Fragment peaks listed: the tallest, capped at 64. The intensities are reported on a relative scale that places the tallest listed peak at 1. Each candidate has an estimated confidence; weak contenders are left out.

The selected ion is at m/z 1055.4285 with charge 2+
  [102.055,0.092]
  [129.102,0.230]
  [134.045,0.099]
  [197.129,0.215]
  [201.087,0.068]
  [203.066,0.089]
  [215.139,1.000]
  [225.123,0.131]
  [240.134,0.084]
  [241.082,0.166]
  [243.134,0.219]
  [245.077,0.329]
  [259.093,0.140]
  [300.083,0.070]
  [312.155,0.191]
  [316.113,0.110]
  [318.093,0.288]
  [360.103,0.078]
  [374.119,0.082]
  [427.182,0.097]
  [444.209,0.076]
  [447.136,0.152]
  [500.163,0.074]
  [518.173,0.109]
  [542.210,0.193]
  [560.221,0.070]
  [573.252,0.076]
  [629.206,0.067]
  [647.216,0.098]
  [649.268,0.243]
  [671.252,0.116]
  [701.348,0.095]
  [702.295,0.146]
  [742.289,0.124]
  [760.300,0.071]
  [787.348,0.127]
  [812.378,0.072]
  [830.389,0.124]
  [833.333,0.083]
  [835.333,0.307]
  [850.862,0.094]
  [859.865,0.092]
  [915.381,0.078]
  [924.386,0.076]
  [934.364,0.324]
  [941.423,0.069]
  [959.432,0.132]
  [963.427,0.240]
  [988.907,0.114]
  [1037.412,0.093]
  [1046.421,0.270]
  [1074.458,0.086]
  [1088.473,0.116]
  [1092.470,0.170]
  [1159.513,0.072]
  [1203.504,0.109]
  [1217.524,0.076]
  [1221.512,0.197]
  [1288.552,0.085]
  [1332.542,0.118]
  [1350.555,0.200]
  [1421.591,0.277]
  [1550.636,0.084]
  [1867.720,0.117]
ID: EISDDEAEEEKGEKEEED [0.99]
Monoisotopic mass: 2108.8393 Da
Bonds covered: 14 of 17
Neutral mass: 2108.842 Da
Order taken from the database: E1-I2, S3-D4, K14-E15
Peaks accounted for: y1 = 134.045, y5 = 649.268, y7 = 835.333, y8 = 963.427, y9 = 1092.470, y10 = 1221.512, y11 = 1350.555, y12 = 1421.591, y13 = 1550.636, y14++ = 833.333, y16 = 1867.720, y16++ = 934.364, b2 = 243.134, b5 = 560.221, b7 = 760.300, b12 = 1332.542, b15++ = 859.865, b16++ = 924.386, b17++ = 988.907, y2-H2O = 245.077, y3-H2O = 374.119, y9-H2O = 1074.458, y10-H2O = 1203.504, y12-H2O++ = 702.295, b2-H2O = 225.123, b3-H2O = 312.155, b4-H2O = 427.182, b5-H2O = 542.210, b6-H2O = 671.252, b7-H2O = 742.289, b15-H2O++ = 850.862, b16-H2O++ = 915.381, a1 = 102.055, a2 = 215.139, precursor-H2O++ = 1046.421, internal-EA = 201.087, internal-SD = 203.066, internal-EE-H2O = 241.082, internal-EE = 259.093, internal-SDD-H2O = 300.083, internal-DEA = 316.113, internal-SDD = 318.093, internal-DDE = 360.103, internal-EEKG = 444.209, internal-SDDE = 447.136

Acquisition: Sample organism: Homo sapiens. Ions fragmented via HCD.